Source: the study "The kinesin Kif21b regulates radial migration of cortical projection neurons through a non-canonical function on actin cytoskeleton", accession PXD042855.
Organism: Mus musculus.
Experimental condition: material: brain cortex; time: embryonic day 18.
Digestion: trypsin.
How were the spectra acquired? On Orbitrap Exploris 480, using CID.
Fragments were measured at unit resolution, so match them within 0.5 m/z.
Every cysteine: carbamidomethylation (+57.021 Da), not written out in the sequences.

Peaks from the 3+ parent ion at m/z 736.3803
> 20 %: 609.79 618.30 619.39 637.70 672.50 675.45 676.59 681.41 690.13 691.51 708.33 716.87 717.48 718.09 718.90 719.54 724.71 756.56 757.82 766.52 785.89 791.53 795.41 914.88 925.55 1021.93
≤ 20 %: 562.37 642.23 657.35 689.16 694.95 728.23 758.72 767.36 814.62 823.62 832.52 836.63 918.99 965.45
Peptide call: AFELTQTPSSVEAAVGGTVTIK picked at isotope +1
Certainty: toss-up
Fragment ions: 675.45 [y(7)], 708.33 [y(15) 2+], 716.87 [b(14) 2+], 618.30 [y(6)], 676.59 [y(7) iso1], 791.53 [b(7)], 766.52 [b(15) 2+], 672.50 [b(13)-H2O 2+ or b(6)-H2O], 619.39 [y(6) iso1], 681.41 [b(13) 2+], 657.35 [y(7)-H2O], 562.37 [b(5)]